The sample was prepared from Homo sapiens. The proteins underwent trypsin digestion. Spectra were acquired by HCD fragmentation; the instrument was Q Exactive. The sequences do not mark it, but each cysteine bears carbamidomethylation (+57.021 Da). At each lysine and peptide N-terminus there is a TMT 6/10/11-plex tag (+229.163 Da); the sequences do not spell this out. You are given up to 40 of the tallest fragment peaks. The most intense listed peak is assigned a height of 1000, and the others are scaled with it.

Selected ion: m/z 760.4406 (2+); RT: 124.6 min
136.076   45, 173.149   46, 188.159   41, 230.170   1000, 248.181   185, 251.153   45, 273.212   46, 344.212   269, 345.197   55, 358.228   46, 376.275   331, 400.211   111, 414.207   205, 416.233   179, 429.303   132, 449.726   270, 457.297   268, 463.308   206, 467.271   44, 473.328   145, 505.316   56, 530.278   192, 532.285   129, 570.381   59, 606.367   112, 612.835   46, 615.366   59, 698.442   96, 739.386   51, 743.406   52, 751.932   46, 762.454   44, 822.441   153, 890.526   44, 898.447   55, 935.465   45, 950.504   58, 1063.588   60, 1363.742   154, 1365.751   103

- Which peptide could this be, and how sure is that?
  NILQSETEK 99%

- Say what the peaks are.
  y1 at 376.275, y2 at 505.316, y3 at 606.367, y5 at 822.441, y6 at 950.504, y7 at 1063.588, b1 at 344.212, b2 at 457.297, b3 at 570.381, b4 at 698.442, a2 at 429.303, p-NH3²⁺ at 751.932, cleaved tag at 230.170

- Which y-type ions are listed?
  y1, y2, y3, y5, y6 and y7.

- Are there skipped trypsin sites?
  The peptide contains none.